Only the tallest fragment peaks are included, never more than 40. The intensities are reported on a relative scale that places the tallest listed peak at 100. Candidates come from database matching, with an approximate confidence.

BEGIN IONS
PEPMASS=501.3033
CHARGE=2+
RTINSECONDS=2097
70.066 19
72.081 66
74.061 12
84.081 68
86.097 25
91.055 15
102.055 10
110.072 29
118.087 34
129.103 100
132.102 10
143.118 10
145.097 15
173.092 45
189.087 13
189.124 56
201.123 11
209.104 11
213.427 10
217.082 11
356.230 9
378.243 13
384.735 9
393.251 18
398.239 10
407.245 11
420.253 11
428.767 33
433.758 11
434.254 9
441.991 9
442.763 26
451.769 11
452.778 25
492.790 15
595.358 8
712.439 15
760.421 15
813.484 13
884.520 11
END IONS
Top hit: KLNKEVTAV
Confidence in the match: very high
Formula: C44H80N12O14
Theoretical neutral mass: 1000.5917 Da
Precursor mass error: +0.4 ppm
Cleavages seen: 5 of 8
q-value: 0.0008
Protein match: Centrosomal protein of 152 kDa (CEP152, O94986)
Taxon: Homo sapiens
Matched peaks: 72.081 is Imm-V; 74.061 is Imm-T; 84.081 is Imm-K-17; 86.097 is Imm-L/I; 102.055 is Imm-E; 118.087 is y1; 189.124 is y2; 356.230 is b3; 398.239 is b7-18^2; 407.245 is b7^2; 433.758 is b8-18^2; 434.254 is b8-17^2; 442.763 is b8^2; 492.790 is p-17^2; 595.358 is b5-18; 712.439 is b6; 760.421 is y7; 813.484 is b7; 884.520 is b8

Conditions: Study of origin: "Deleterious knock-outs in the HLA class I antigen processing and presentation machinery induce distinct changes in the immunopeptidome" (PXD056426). Source organism: Homo sapiens. Experimental condition: strain: HAP1; material: cultured cells; extract: HLA class I immunopeptides (W6/32 immunoprecipitation). No enzymatic digestion preceded the measurement of these peptides. Instrument and fragmentation method: Q Exactive HF, HCD.